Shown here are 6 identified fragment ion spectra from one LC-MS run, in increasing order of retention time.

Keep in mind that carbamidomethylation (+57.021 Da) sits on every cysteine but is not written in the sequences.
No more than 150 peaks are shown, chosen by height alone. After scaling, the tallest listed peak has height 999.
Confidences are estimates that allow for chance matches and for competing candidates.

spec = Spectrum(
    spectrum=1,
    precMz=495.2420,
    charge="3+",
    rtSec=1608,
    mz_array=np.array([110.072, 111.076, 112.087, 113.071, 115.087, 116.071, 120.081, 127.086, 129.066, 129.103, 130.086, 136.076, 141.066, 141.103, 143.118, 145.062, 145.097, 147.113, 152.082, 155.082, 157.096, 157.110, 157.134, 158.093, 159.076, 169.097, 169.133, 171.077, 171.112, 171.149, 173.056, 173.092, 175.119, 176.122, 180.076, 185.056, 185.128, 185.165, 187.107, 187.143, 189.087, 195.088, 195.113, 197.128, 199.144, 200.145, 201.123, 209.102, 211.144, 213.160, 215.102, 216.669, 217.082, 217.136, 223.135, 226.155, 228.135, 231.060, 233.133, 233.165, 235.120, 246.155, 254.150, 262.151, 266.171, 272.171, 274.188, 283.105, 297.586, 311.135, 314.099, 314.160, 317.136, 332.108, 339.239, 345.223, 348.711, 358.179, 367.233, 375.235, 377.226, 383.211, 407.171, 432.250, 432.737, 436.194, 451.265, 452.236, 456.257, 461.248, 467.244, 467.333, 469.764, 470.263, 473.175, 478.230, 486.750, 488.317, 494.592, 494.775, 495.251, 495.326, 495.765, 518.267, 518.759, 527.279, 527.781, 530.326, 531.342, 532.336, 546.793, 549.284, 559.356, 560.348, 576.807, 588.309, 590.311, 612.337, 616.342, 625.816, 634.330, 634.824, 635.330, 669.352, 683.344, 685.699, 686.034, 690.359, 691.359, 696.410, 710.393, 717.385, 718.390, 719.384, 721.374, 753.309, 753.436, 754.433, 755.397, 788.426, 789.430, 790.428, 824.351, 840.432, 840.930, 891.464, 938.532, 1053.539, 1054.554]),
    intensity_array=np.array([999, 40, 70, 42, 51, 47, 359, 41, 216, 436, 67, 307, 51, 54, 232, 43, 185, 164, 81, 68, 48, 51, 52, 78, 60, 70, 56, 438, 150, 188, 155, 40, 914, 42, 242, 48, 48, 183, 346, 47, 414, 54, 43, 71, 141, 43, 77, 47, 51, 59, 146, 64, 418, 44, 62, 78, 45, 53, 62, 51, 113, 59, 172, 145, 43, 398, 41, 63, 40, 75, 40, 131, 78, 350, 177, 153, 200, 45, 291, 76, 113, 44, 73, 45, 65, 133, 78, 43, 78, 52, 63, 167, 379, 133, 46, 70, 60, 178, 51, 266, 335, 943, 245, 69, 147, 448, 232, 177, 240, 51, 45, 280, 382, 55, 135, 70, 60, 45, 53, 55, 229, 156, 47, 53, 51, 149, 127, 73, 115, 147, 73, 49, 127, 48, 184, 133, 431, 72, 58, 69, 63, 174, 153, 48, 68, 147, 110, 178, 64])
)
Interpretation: TDDVDGQGHALLSR, probability 99%
Precursor error: -1.4 ppm | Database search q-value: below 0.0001 | Source protein: Adenylate cyclase (FRAAL0057, Q0RUJ9)
Peaks accounted for:
110.07: immonium H
111.08: immonium H isotope
112.09: immonium R-NH3
145.06: int DG-CO
157.11: y1-H2O
157.13: int AL-CO
158.09: y1-NH3
173.06: int DG
175.12: y1
176.12: y1 isotope
185.13: int AL
187.11: int DV-CO
189.09: a2
195.09: int GH
201.12: int LS
209.10: int HA
215.10: int DV
217.08: b2
231.06: int DD
262.15: y2
314.10: b3-H2O
332.11: b3
348.71: y6++
375.24: y3
377.23: y7++
432.25: y8-H2O++
432.74: y8-NH3++
461.25: y9-NH3++
469.76: y9++
470.26: y9++ isotope
488.32: y4
518.27: y10-H2O++
518.76: y10-NH3++
527.28: y10++
527.78: y10++ isotope
559.36: y5
576.81: y11++
625.82: y12-NH3++
634.33: y12++
696.41: y6
753.44: y7
938.53: y9
1053.54: y10

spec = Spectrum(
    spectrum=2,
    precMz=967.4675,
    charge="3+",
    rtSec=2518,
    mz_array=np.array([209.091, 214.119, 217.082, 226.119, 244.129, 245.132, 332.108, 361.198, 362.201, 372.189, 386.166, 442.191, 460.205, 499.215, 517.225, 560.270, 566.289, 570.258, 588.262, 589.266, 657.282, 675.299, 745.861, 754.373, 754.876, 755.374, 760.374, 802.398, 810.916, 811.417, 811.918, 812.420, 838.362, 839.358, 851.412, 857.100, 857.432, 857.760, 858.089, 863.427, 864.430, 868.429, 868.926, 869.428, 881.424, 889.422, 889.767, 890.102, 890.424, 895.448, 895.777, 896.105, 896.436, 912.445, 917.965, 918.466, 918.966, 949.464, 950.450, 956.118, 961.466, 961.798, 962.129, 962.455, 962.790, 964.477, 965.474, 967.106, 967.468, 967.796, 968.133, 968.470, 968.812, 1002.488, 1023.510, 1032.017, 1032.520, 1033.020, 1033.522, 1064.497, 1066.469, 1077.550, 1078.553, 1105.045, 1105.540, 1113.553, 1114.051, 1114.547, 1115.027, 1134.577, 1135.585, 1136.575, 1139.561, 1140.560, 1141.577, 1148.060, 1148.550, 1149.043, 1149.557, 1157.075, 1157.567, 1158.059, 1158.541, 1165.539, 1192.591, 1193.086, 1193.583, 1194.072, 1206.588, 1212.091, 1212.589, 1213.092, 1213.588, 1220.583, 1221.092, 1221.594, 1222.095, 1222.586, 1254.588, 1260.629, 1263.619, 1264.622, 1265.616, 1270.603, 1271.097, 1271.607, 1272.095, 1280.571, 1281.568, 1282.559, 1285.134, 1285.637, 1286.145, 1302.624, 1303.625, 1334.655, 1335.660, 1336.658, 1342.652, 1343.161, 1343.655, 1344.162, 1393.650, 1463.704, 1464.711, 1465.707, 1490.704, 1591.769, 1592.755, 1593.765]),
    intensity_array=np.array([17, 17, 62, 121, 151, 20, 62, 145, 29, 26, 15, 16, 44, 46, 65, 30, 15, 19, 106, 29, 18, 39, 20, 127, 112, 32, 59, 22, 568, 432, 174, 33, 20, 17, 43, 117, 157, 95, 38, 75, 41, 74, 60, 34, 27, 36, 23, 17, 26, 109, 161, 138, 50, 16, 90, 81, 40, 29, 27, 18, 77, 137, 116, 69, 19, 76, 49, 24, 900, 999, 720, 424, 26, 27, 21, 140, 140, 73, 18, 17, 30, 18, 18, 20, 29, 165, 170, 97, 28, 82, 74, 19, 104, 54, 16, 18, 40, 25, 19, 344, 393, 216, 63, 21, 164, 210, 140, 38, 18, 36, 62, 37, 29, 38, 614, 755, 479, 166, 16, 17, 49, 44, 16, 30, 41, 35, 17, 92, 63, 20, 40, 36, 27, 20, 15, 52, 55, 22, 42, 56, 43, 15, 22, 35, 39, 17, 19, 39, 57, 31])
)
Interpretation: SEDKGASYEVVDIPRDHLEAAQEWR, probability 99%
Precursor error: +2.4 ppm | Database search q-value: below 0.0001 | Source protein: Elongation factor G (fusA, Q0RRS4)
Peaks accounted for:
217.08: b2
244.13: int DK
245.13: int DK isotope
332.11: b3
361.20: y2
362.20: y2 isotope
372.19: int DKGA
442.19: b4-H2O
460.21: b4
499.22: b5-H2O
517.23: b5
560.27: a6
570.26: b6-H2O
588.26: b6
589.27: b6 isotope
657.28: b7-H2O
675.30: b7
745.86: b14++
754.37: y12++
754.88: y12++ isotope
755.37: y12++ 2nd isotope
760.37: y6
802.40: y13-NH3++
810.92: y13++
811.42: y13++ isotope
811.92: y13++ 2nd isotope
812.42: y13++ 3rd isotope
838.36: b8
857.10: y22+++
857.43: y22+++ isotope
857.76: y22+++ 2nd isotope
858.09: y22+++ 3rd isotope
868.43: y14++
868.93: y14++ isotope
869.43: y14++ 2nd isotope
881.42: b16++
889.42: y7
890.42: y7 isotope
895.45: y23+++
895.78: y23+++ isotope
896.11: y23+++ 2nd isotope
896.44: y23+++ 3rd isotope
917.97: y15++
918.47: y15++ isotope
918.97: y15++ 2nd isotope
961.47: precursor-H2O+++
961.80: precursor-H2O+++ isotope
962.13: precursor-H2O+++ 2nd isotope
962.46: precursor-H2O+++ 3rd isotope
967.47: precursor+++
967.80: precursor+++ isotope
968.13: precursor+++ 2nd isotope
968.47: precursor+++ 3rd isotope
1002.49: y8
1023.51: y17-NH3++
1032.02: y17++
1032.52: y17++ isotope
1033.02: y17++ 2nd isotope
1033.52: y17++ 3rd isotope
1066.47: b10
1105.05: y18-NH3++
1105.54: y18-NH3++ isotope
1113.55: y18++
1114.05: y18++ isotope
1114.55: y18++ 2nd isotope
1139.56: y9
1140.56: y9 isotope
1148.06: y19-H2O++
1148.55: y19-NH3++
1149.04: y19-NH3++ isotope
1157.08: y19++
1157.57: y19++ isotope
1158.06: y19++ 2nd isotope
1165.54: b11
1192.59: y20++
1193.09: y20++ isotope
1193.58: y20++ 2nd isotope
1212.09: y21-H2O++
1212.59: y21-NH3++
1213.09: y21-NH3++ isotope
1213.59: y21-NH3++ 2nd isotope
1221.09: y21++
1221.59: y21++ isotope
1222.10: y21++ 2nd isotope
1222.59: y21++ 3rd isotope
1254.59: y10
1270.60: b23++
1271.10: b23++ isotope
1271.61: b23++ 2nd isotope
1280.57: b12
1281.57: b12 isotope
1285.13: y22++
1285.64: y22++ isotope
1286.15: y22++ 2nd isotope
1342.65: y23++
1343.16: y23++ isotope
1343.66: y23++ 2nd isotope
1344.16: y23++ 3rd isotope
1393.65: b13
1490.70: b14
Likely also present: NVQGAEAEGITPAEYVER (2+), giving b2 214.12, y7 863.43, y8 964.48, y10 1134.58, y11 1263.62, y12 1334.66, y13 1463.70, y15 1591.77

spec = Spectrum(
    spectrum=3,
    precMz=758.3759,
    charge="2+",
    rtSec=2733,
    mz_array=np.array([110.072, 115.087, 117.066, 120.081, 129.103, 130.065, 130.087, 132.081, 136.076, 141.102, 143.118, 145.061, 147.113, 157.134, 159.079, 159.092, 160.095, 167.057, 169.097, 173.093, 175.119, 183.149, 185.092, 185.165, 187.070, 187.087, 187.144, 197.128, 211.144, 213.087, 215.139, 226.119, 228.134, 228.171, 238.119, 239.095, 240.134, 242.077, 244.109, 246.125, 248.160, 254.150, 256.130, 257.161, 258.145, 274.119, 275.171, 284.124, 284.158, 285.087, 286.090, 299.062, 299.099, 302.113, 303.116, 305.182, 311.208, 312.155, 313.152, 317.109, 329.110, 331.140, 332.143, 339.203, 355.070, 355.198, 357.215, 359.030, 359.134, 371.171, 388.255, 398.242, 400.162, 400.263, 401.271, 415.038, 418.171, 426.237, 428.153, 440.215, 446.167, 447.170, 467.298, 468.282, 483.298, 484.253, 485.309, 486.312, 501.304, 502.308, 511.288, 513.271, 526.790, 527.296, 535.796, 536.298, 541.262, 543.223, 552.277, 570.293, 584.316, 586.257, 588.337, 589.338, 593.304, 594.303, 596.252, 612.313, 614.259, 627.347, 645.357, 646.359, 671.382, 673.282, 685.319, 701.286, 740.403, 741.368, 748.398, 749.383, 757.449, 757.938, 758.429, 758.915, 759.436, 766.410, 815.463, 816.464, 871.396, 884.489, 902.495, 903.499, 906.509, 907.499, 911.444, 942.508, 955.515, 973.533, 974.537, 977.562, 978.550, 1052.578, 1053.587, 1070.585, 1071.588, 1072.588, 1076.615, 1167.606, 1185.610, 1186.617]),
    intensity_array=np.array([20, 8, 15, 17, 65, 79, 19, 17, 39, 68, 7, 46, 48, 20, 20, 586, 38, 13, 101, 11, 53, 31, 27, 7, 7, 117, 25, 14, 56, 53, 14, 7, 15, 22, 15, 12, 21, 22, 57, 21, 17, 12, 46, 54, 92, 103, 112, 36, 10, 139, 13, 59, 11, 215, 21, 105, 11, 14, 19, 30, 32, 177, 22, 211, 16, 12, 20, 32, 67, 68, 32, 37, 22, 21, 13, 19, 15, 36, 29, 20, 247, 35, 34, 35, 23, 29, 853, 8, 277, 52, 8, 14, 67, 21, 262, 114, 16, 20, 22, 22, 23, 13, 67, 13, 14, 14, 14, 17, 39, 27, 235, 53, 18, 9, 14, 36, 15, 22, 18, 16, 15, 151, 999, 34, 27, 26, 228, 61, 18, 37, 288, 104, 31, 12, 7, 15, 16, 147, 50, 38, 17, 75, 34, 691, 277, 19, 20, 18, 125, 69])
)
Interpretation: SGWDPASGLGSPVGTK, probability 99%
Precursor error: +0.5 ppm | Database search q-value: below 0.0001 | Source protein: Serine-Carboxyl Peptidase (FRAAL0791, Q0RSK2)
Peaks accounted for:
117.07: a2
129.10: y1-H2O
130.09: y1-NH3
141.10: int PA-CO
145.06: b2
147.11: y1
159.09: immonium W
160.10: immonium W isotope
169.10: int PA
185.09: int SP
197.13: int PV
213.09: int DP
228.13: int GLG
238.12: int PAS-H2O
240.13: int SGL-H2O
244.11: int GW
248.16: y2
254.15: int PVG
256.13: int PAS
258.15: int SGL
274.12: int WD-CO
284.12: int DPA
284.16: int SPV
302.11: int WD
303.12: int WD isotope
305.18: y3
313.15: int PASG
331.14: b3
332.14: b3 isotope
355.20: int LGSP
359.13: int GWD
418.17: a4
426.24: int PASGL
428.15: b4-H2O
446.17: b4
447.17: b4 isotope
483.30: y5-H2O
501.30: y5
502.31: y5 isotope
526.79: y12-H2O++
527.30: y12-H2O++ isotope
535.80: y12++
536.30: y12++ isotope
543.22: b5
588.34: y6
589.34: y6 isotope
593.30: y13++
596.25: b6-H2O
614.26: b6
627.35: y7-H2O
645.36: y7
646.36: y7 isotope
701.29: b7
815.46: y9
816.46: y9 isotope
871.40: b9
884.49: y10-H2O
902.50: y10
903.50: y10 isotope
955.52: y11-H2O
973.53: y11
974.54: y11 isotope
1052.58: y12-H2O
1053.59: y12-H2O isotope
1070.59: y12
1071.59: y12 isotope
1072.59: y12 2nd isotope
1167.61: y13-H2O
1185.61: y13
1186.62: y13 isotope

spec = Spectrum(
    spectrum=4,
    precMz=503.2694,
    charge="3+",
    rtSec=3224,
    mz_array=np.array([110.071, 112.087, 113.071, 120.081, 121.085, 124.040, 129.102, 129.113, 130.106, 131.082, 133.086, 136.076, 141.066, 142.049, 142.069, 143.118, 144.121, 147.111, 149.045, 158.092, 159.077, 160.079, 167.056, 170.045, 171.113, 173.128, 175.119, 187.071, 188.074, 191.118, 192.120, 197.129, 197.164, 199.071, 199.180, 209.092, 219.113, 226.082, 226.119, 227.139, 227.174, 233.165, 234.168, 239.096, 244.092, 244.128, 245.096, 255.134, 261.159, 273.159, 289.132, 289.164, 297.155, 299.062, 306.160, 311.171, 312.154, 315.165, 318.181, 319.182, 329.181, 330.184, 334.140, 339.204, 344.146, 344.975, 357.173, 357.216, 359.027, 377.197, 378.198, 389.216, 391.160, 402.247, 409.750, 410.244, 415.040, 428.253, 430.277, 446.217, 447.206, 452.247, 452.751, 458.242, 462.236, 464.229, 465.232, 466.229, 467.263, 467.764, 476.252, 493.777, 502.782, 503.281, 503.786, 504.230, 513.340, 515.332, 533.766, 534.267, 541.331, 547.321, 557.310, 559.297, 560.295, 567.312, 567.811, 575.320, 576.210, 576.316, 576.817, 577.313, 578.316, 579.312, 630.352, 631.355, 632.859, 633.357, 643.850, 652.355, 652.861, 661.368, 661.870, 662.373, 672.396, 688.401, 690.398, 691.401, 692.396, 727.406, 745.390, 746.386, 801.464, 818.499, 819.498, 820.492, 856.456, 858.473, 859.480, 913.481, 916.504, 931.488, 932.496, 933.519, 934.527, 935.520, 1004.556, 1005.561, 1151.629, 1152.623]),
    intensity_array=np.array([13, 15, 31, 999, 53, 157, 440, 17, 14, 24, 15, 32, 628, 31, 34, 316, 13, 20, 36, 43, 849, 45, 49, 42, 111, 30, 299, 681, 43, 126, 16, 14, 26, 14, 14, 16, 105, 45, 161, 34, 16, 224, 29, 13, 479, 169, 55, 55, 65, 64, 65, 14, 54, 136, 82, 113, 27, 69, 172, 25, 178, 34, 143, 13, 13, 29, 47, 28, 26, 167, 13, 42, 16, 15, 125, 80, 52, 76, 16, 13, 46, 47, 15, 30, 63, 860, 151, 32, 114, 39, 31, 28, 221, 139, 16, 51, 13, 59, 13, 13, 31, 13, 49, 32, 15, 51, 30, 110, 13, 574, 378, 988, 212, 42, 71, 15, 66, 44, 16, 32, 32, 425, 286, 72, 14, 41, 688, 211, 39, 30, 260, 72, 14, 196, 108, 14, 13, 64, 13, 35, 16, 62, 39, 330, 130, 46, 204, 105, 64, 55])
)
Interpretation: GEGLFADKLLSAMR, probability 99%
Precursor error: -0.1 ppm | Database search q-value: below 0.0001 | Source protein: 6-phosphogluconate dehydrogenase (gnd, Q0RQF3)
Peaks accounted for:
112.09: immonium R-NH3
120.08: immonium F
121.09: immonium F isotope
129.11: immonium R
143.12: int GL-CO
144.12: int GL-CO isotope
158.09: y1-NH3
159.08: a2
160.08: a2 isotope
171.11: int GL
175.12: y1
187.07: b2
188.07: b2 isotope
191.12: int FA-CO
192.12: int FA-CO isotope
199.18: int LL-CO
219.11: int FA
226.08: b3-H2O
227.17: int LL
233.17: int LF-CO
234.17: int LF-CO isotope
244.09: b3
244.13: int DK
245.10: b3 isotope
261.16: int LF
289.13: y2-NH3
289.16: y5++
306.16: y2
315.17: int ADK
318.18: int GLF
319.18: int GLF isotope
334.14: int FAD
357.22: int DKL
377.20: y3
378.20: y3 isotope
389.22: int GLFA
409.75: y7++
428.25: int ADKL
446.22: y4-H2O
447.21: y4-NH3
462.24: int FADK
464.23: y4
465.23: y4 isotope
467.26: y8++
467.76: y8++ isotope
493.78: y9-H2O++
559.30: y5-H2O
567.31: y10-H2O++
567.81: y10-H2O++ isotope
576.32: y10++
576.82: y10++ isotope
577.31: y5
578.32: y5 isotope
632.86: y11++
633.36: y11++ isotope
661.37: y12++
661.87: y12++ isotope
662.37: y12++ 2nd isotope
690.40: y6
691.40: y6 isotope
801.46: y7-NH3
818.50: y7
819.50: y7 isotope
913.48: b9-H2O
931.49: b9
932.50: b9 isotope
933.52: y8
934.53: y8 isotope
1004.56: y9
1005.56: y9 isotope
1151.63: y10
1152.62: y10 isotope

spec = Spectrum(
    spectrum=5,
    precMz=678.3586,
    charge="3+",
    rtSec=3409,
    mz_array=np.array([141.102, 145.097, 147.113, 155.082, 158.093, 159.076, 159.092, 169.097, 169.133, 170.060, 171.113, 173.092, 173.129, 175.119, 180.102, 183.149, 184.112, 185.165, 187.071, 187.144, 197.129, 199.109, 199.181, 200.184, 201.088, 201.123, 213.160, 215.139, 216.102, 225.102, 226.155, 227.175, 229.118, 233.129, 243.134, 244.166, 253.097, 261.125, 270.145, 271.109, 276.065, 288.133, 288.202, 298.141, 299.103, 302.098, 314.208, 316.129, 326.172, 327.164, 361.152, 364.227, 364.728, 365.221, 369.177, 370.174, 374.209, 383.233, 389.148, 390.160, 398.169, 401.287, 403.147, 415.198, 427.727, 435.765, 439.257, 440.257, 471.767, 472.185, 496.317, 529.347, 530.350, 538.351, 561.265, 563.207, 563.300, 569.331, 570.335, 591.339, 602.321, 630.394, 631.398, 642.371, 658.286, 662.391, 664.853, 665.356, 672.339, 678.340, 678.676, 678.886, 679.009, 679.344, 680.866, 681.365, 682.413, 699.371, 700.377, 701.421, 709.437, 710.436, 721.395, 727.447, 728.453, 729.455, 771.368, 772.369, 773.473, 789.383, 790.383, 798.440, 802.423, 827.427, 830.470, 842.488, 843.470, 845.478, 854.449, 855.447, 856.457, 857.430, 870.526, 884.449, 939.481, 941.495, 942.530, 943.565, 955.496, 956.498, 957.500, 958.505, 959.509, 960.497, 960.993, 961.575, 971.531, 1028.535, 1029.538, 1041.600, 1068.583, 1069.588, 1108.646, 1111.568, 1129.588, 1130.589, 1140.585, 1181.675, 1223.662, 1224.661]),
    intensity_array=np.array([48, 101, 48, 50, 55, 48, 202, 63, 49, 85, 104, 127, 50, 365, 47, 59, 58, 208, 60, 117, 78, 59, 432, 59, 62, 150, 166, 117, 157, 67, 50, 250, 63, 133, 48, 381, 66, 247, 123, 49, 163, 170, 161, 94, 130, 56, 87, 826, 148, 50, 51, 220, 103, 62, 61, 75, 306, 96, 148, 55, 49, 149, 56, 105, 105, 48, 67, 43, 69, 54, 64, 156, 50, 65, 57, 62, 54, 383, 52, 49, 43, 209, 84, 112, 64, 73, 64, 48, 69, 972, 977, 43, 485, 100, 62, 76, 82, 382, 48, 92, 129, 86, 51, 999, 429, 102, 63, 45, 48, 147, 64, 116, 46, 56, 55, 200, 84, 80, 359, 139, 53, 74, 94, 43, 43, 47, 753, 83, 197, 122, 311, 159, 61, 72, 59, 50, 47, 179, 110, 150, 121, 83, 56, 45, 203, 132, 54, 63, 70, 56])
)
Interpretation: IGPYELHDFFLYHLLR, probability 90%
Precursor error: -1.5 ppm | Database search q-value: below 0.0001 | Source protein: Glutamine-dependent NAD(+) synthetase (nadE, Q0RKR0)
Peaks accounted for:
158.09: y1-NH3
171.11: b2
175.12: y1
288.20: y2
401.29: y3
538.35: y4
672.34: y10-NH3++
680.87: y10++
681.37: y10++ isotope
701.42: y5
960.50: y15++
960.99: y15++ isotope
961.58: y7
1108.65: y8
1223.66: y9
1224.66: y9 isotope
Likely also present: WEVPYLPIDPK (2+), giving y1 147.11, y2 244.17, b2 316.13, b3 415.20, y5 569.33, y6 682.41, y7 845.48, y8 942.53, y9 1041.60

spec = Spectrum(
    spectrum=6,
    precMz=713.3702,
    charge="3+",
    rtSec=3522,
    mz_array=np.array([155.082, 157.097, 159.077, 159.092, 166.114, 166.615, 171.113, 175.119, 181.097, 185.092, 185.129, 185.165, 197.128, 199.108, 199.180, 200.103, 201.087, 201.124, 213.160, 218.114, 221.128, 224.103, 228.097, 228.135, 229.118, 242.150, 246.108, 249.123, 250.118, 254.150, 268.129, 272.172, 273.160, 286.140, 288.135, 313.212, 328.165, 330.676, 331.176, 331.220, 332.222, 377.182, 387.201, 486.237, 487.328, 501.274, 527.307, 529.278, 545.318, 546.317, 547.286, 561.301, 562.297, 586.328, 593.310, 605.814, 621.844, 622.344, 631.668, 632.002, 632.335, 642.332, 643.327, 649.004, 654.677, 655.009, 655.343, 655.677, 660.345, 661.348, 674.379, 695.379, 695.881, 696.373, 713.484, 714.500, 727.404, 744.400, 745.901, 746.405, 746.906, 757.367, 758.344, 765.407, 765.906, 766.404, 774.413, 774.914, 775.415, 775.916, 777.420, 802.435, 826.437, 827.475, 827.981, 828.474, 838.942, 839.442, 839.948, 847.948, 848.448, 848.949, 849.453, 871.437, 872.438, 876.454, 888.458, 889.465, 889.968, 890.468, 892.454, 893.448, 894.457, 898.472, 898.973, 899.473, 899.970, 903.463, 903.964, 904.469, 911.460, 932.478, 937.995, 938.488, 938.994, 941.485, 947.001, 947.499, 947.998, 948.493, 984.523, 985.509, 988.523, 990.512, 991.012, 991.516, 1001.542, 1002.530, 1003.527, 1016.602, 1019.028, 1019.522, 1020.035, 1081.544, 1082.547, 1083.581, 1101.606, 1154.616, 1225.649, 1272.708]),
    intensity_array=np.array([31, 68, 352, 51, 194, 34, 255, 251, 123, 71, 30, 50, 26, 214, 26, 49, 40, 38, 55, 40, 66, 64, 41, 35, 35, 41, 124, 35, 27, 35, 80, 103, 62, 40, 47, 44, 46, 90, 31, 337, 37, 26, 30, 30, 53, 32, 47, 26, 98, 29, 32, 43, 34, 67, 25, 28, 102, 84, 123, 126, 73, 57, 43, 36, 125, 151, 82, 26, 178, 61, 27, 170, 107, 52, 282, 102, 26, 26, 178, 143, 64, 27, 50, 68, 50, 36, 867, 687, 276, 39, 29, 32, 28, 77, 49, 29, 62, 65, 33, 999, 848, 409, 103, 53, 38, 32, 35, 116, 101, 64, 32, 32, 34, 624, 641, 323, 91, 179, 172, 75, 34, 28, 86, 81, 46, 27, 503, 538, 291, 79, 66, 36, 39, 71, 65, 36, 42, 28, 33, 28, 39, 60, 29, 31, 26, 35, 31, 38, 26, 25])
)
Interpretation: TGSPTFGTFAAVLLDDVDRR, probability 99%
Precursor error: +3.9 ppm | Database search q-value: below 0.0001 | Source protein: dTDP-4-dehydrorhamnose 3,5-epimerase (dTDP-4-keto-6-deoxyglucose 3,5-epimerase) (dTDP-L-rhamnose synthetase) (rfbC, Q0RD59)
Peaks accounted for:
157.10: int SP-CO
159.08: b2
166.11: y2++
166.62: y2++ isotope
171.11: int AV
175.12: y1
181.10: int PT-H2O
185.09: int SP
185.17: int VL-CO
199.11: int PT
201.12: int LD-CO
213.16: int VL
218.11: a3
221.13: int TF-CO
228.10: b3-H2O
229.12: int LD
242.15: int AAV
246.11: b3
249.12: int TF
268.13: int SPT-H2O
273.16: y4++
286.14: int SPT
313.21: y2-H2O
330.68: y5++
331.18: y5++ isotope
331.22: y2
332.22: y2 isotope
377.18: int GTFA
501.27: y8++
527.31: y4-H2O
545.32: y4
546.32: y4 isotope
586.33: y10++
621.84: y11++
622.34: y11++ isotope
631.67: y17+++
632.00: y17+++ isotope
632.34: y17+++ 2nd isotope
642.33: y5-H2O
660.35: y5
661.35: y5 isotope
695.38: y12++
695.88: y12++ isotope
745.90: y13++
746.41: y13++ isotope
746.91: y13++ 2nd isotope
757.37: y6-H2O
758.34: y6-NH3
765.41: y14-H2O++
765.91: y14-H2O++ isotope
766.40: y14-H2O++ 2nd isotope
774.41: y14++
774.91: y14++ isotope
775.42: y14++ 2nd isotope
775.92: y14++ 3rd isotope
838.94: y15-H2O++
839.44: y15-H2O++ isotope
839.95: y15-H2O++ 2nd isotope
847.95: y15++
848.45: y15++ isotope
848.95: y15++ 2nd isotope
849.45: y15++ 3rd isotope
871.44: y7-NH3
872.44: y7-NH3 isotope
888.46: y7
889.47: y16-H2O++
889.97: y16-H2O++ isotope
890.47: y16-H2O++ 2nd isotope
898.47: y16++
898.97: y16++ isotope
899.47: y16++ 2nd isotope
899.97: y16++ 3rd isotope
938.00: y17-H2O++
938.49: y17-H2O++ isotope
938.99: y17-H2O++ 2nd isotope
947.00: y17++
947.50: y17++ isotope
948.00: y17++ 2nd isotope
948.49: y17++ 3rd isotope
984.52: y8-NH3
990.51: y18++
991.01: y18++ isotope
991.52: y18++ 2nd isotope
1001.54: y8
1019.03: y19++
1019.52: y19++ isotope
1083.58: y9-NH3
1154.62: y10-NH3
1225.65: y11-NH3

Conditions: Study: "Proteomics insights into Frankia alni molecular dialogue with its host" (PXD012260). Biological source: Frankia alni ACN14a. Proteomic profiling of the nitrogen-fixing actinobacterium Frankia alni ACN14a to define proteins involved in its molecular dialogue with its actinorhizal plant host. Sample details: strain: ACN14a. The digest was prepared with trypsin. Instrument: Q Exactive.